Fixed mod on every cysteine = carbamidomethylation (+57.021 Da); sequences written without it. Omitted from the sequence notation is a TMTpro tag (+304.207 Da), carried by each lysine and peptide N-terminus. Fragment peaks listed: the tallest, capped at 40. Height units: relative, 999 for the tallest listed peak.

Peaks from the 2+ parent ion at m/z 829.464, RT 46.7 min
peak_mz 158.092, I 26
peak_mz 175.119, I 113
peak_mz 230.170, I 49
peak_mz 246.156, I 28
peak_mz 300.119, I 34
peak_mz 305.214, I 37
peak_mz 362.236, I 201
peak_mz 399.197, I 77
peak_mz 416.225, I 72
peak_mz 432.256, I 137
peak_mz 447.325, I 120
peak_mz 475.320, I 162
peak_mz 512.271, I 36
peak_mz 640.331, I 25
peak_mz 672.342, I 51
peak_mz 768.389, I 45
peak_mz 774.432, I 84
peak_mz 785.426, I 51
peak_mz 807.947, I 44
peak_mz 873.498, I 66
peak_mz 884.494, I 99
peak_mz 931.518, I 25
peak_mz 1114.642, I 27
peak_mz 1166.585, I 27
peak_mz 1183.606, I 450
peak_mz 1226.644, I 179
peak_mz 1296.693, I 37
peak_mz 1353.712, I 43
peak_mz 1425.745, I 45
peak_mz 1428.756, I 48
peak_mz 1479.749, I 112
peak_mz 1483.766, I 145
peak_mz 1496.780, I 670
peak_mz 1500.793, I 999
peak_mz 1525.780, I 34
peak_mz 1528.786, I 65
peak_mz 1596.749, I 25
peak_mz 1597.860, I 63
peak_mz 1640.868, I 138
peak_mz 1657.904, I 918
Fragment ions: 175.119 -> y1+, 246.156 -> y2+, 416.225 -> y4+, 672.342 -> y7+, 785.426 -> y8+, 884.494 -> y9+, 1183.606 -> y12+, 1296.693 -> y13+, 362.236 -> b1+, 475.320 -> b2+, 774.432 -> b5+, 873.498 -> b6+, 1114.642 -> b9+, 158.092 -> y1-NH3+, 399.197 -> y4-NH3+, 1166.585 -> y12-NH3+, 640.331 -> y13-NH3++, 447.325 -> a2+, 300.119 -> P(ox)GE internal, 512.271 -> P(ox)GEVL internal, 305.214 -> cleaved tag
Top hit: GIP(ox)GEVLGAQP(ox)GAR [medium, 70%]
Measured neutral mass: 1656.913 Da

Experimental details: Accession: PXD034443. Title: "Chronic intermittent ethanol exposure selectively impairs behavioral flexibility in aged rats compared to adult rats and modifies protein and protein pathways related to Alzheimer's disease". The sample was sourced from Rattus norvegicus. Sample details: material: hippocampus; time: aged (70 weeks old at start); tmt mix: ethanol gavage and water gavage rats; fraction: 23. The proteins were cleaved with trypsin. Measurements were performed with Q Exactive HF as the instrument.